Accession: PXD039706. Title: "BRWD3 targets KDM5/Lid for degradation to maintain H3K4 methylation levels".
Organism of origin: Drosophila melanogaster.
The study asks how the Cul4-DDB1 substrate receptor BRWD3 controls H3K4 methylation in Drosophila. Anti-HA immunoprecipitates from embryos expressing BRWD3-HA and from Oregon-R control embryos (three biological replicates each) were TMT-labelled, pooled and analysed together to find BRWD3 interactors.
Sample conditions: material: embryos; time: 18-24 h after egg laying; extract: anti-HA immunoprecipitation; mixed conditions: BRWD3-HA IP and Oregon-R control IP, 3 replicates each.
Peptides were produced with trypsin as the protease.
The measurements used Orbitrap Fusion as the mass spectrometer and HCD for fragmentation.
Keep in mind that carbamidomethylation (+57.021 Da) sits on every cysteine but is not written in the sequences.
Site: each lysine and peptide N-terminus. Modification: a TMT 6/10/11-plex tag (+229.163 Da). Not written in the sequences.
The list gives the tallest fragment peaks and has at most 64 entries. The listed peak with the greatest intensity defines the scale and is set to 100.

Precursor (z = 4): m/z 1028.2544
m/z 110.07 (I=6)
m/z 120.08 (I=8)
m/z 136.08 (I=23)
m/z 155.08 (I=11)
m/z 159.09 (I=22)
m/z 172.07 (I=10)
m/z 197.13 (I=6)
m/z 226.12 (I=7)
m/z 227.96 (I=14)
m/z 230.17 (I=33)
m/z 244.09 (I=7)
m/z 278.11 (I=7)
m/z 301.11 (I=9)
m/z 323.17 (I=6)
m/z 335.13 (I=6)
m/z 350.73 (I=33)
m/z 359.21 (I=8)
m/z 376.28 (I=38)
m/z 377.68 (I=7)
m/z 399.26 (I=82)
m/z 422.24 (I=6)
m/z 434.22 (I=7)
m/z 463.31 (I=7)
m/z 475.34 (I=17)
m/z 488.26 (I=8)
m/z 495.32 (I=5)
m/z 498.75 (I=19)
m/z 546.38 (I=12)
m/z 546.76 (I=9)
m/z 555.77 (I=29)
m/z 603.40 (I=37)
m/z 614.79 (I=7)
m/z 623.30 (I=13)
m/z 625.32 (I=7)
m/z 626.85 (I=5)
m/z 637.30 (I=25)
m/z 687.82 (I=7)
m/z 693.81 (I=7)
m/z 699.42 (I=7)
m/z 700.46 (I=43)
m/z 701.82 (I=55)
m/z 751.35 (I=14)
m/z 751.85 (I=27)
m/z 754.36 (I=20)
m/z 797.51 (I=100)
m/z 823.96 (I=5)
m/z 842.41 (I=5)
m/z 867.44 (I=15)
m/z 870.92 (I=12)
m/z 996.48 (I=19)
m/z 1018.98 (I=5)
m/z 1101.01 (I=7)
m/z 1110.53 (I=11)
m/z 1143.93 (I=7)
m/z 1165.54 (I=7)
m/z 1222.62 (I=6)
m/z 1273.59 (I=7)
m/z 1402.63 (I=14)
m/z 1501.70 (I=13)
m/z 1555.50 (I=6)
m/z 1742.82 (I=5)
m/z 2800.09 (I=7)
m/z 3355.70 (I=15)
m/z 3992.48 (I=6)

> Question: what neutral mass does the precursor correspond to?
4108.988 Da, the result of (m/z minus 1.00728) times 4.

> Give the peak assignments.
376.28 -> y1 +K | 475.34 -> y2 +V | 546.38 -> y3 +A | 603.40 -> y4 +G | 700.46 -> y5 +P | 350.73 -> y5^2+ | 797.51 -> y6 +P | 399.26 -> y6^2+ | 359.21 -> b1 +E | 488.26 -> b2 +E | 625.32 -> b3 +H | 754.36 -> b4 +E | 377.68 -> b4^2+ | 867.44 -> b5 +L | 434.22 -> b5^2+ | 996.48 -> b6 +E | 498.75 -> b6^2+ | 1110.53 -> b7 +N | 555.77 -> b7^2+ | 1273.59 -> b8 +Y | 637.30 -> b8^2+ | 1402.63 -> b9 +E | 701.82 -> b9^2+ | 1501.70 -> b10 +V | 751.35 -> b10^2+ | 546.76 -> b7-18^2+ | 842.41 -> b12-18^2+ | 870.92 -> b13-18^2+ | 155.08 -> internal PG | 172.07 -> internal NG | 197.13 -> internal VP | 226.12 -> internal PGA | 244.09 -> internal EN | 278.11 -> internal NY | 301.11 -> internal ENG | 323.17 -> internal PPGA | 335.13 -> internal GYN | 422.24 -> internal PPGAV | 110.07 -> immonium H | 136.08 -> immonium Y | 159.09 -> immonium W | 230.17 -> intact tag

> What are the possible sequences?
1. EEHELENYEVLSGYNYEWLSAENGEVPPGAVK 99%